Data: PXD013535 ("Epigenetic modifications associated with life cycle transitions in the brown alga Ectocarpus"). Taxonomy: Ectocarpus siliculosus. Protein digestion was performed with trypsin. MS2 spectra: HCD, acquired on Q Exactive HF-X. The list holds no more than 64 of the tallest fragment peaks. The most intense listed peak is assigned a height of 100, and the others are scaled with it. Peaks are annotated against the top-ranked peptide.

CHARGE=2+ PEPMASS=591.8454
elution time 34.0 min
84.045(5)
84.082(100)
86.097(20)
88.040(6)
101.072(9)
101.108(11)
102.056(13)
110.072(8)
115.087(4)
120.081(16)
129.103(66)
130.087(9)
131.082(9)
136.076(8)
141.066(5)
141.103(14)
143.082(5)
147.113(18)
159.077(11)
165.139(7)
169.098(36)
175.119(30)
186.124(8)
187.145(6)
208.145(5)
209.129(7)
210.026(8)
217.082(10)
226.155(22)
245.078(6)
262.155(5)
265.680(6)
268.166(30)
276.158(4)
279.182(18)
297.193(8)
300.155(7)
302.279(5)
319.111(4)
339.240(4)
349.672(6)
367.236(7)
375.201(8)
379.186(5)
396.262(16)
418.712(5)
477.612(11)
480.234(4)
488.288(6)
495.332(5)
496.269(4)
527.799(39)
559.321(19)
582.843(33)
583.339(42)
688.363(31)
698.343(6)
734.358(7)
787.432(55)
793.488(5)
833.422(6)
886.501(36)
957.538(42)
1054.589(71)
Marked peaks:
m/z 84.045: immonium E-H2O
m/z 84.082: immonium K-NH3
m/z 86.097: immonium L/I
m/z 101.108: a1
m/z 102.056: immonium E
m/z 141.103: PA-CO internal
m/z 169.098: PA internal
m/z 175.119: y1
m/z 208.145: b2-H2O
m/z 209.129: b2-NH3
m/z 226.155: b2
m/z 268.166: PAV internal
m/z 279.182: b3-H2O
m/z 297.193: b3
m/z 300.155: VEA internal
m/z 367.236: PAVV internal
m/z 375.201: y3
m/z 396.262: b4
m/z 488.288: y4
m/z 495.332: b5
m/z 527.799: y10++
m/z 559.321: y5
m/z 582.843: p-H2O++
m/z 583.339: p-NH3++
m/z 688.363: y6
m/z 787.432: y7
m/z 886.501: y8
m/z 957.538: y9
m/z 1054.589: y10
What it could be: {"KPAVVEAIAER": "99%"}
Precursor mass error: -0.5 ppm | Backbone bonds with an ion: 9 of 10 | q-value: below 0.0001 | Protein: DNA-binding protein HU (Esi_0076_0101, D8LST5) | Location: 69-79